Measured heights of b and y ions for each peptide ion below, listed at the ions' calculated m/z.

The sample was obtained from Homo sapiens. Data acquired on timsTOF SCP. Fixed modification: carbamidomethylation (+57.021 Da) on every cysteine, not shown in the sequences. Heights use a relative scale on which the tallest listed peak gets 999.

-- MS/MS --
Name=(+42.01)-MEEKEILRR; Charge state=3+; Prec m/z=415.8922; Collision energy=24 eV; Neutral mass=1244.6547
# m/z,abundance,annotation
303.10,263,b2
331.22,131,y2
343.72,370,y5^2+
407.77,427,y6^2+
444.30,267,y3
472.29,502,y7^2+
536.81,999,y8^2+
686.43,239,y5

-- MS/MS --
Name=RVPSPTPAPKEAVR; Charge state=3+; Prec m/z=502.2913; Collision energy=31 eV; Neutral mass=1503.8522
# m/z,abundance,annotation
256.18,471,b2
269.16,354,b5^2+
274.19,314,y2
319.68,651,b6^2+
345.22,354,y3
350.21,595,y6^2+
385.73,477,y7^2+
403.73,595,b8^2+
434.26,746,y8^2+
440.26,999,b4
474.27,399,y4
537.31,359,b5
602.36,298,y5
638.36,528,b6
699.41,539,y6
735.41,258,b7
770.45,342,y7
806.45,365,b8
867.50,460,y8

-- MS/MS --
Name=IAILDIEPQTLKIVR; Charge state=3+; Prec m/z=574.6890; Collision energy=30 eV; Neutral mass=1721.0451
# m/z,abundance,annotation
298.21,990,b3
387.27,919,y3
477.81,371,y8^2+
515.37,389,y4
526.32,999,b5
542.33,690,y9^2+
598.87,654,y10^2+
628.45,654,y5
656.39,813,y11^2+
712.93,911,y12^2+
729.50,495,y6
769.47,601,y13^2+
857.56,521,y7
954.61,539,y8
1083.65,469,y9

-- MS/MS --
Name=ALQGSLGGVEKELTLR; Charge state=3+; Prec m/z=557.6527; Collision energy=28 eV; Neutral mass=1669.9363
# m/z,abundance,annotation
313.19,610,b3
370.21,820,b4
380.24,999,y6^2+
389.25,662,y3
494.30,610,y8^2+
502.33,484,y4
522.81,915,y9^2+
551.32,431,y10^2+
570.32,820,b6
607.86,484,y11^2+
631.38,694,y5
651.37,589,y12^2+
679.89,768,y13^2+
743.91,862,y14^2+
759.47,620,y6
888.51,116,y7
1101.63,547,y10
1301.74,221,y12

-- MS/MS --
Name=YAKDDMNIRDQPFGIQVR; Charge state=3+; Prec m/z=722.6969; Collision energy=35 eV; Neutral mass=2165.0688
# m/z,abundance,annotation
297.13,704,b5^2+
402.25,269,y3
408.74,999,y7^2+
515.33,461,y4
572.35,653,y5
593.26,307,b5
608.33,602,y10^2+
675.81,794,b11^2+
719.42,743,y6
724.30,282,b6
724.34,679,b12^2+
787.42,999,y13^2+
816.47,295,y7
844.93,371,y14^2+
902.44,359,y15^2+
944.53,333,y8
996.49,435,b17^2+

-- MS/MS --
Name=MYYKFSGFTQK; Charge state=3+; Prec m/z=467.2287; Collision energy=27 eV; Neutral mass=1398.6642
# m/z,abundance,annotation
295.11,293,b2
376.22,999,y3
439.20,277,b7^2+
471.76,356,y8^2+
523.29,683,y4
553.29,344,y9^2+
580.31,350,y5
634.82,282,y10^2+
667.34,339,y6
814.41,384,y7
942.50,254,y8
1105.57,119,y9

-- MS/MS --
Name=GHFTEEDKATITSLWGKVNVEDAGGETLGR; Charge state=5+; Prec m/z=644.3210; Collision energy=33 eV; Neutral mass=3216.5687
# m/z,abundance,annotation
195.09,318,b2
223.64,421,y4^2+
232.14,462,y2
316.67,454,y6^2+
342.16,384,b3
345.22,999,y3
380.70,244,y8^2+
438.21,268,y9^2+
443.20,252,b4
446.27,541,y4
508.23,351,b9^2+
558.75,380,b10^2+
572.25,380,b5
575.31,409,y5
609.29,293,y12^2+
615.29,297,b11^2+
632.34,371,y6
658.83,186,y13^2+
689.36,904,y7
701.29,215,b6
709.33,454,b13^2+
751.38,178,y15^2+
760.39,297,y8
765.88,260,b14^2+
816.32,190,b7
844.42,194,y16^2+
875.42,248,y9
887.43,165,b16^2+
944.41,74,b8
951.47,260,b17^2+
1004.46,198,y10
1116.50,239,b10

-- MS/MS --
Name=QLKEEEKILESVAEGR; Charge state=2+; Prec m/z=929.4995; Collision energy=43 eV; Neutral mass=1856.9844
# m/z,abundance,annotation
242.15,943,b2
361.18,721,y3
370.24,874,b3
499.29,458,b4
531.29,541,y5
618.32,278,y6
628.33,833,b5
747.36,999,y7
860.45,527,y8
885.47,569,b7
973.53,166,y9
1111.64,389,b9

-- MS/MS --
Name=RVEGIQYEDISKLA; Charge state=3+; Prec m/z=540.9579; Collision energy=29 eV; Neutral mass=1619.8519
# m/z,abundance,annotation
331.23,45,y3
342.20,280,b6^2+
385.22,270,b3
418.27,575,y4
442.24,465,b4
469.75,50,y8^2+
531.35,495,y5
555.32,999,b5
646.38,385,y6
683.38,724,b6
775.42,539,y7
846.45,190,b7
938.48,175,y8
975.49,220,b8
1090.52,290,b9